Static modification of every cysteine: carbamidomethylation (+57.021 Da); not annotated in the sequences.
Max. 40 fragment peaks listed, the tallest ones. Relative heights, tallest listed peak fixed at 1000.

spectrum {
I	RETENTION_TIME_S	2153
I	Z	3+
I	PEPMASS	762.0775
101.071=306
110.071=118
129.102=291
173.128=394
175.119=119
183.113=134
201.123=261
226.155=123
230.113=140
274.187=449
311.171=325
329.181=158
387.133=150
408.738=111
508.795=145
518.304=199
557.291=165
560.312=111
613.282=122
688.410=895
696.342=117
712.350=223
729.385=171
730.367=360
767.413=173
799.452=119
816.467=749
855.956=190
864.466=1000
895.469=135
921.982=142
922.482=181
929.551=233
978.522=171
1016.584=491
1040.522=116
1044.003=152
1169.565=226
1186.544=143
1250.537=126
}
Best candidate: VTQLDPKEEEVSLQGINTRK 99%
Monoisotopic mass: 2283.2070 Da; Error: +1.6 ppm; Cleavages seen: 11 of 19; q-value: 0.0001; Protein match: Actin-binding protein WASF2 (WASF2, Q9Y6W5); Position in protein: 79-98; Organism: Homo sapiens; Neutral mass: 2283.211 Da
Fragment annotation:
m/z 518.304: y4
m/z 688.410: y6
m/z 816.467: y7
m/z 408.738: y7^2+
m/z 929.551: y8
m/z 1016.584: y9
m/z 508.795: y9^2+
m/z 864.466: y15^2+
m/z 921.982: y16^2+
m/z 978.522: y17^2+
m/z 201.123: b2
m/z 329.181: b3
m/z 557.291: b5
m/z 1040.522: b9
m/z 1169.565: b10
m/z 129.102: y1-H2O
m/z 855.956: y15-NH3^2+
m/z 183.113: b2-H2O
m/z 311.171: b3-H2O
m/z 173.128: a2
m/z 226.155: int(PK)
m/z 230.113: int(TQ)
m/z 613.282: int(PKEEE)
m/z 712.350: int(PKEEEV)
m/z 101.071: Q immonium
m/z 922.482: y16^2+ 13C

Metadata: The origin of the sample is Homo sapiens. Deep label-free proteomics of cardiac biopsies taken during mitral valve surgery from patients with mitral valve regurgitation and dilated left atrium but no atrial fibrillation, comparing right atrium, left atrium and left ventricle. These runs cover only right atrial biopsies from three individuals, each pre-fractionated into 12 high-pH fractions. Sample conditions: material: right atrium biopsy; clinical group: mitral valve regurgitation; fraction: 4. The protease here was trypsin. Instrument = Q Exactive; fragmentation = HCD.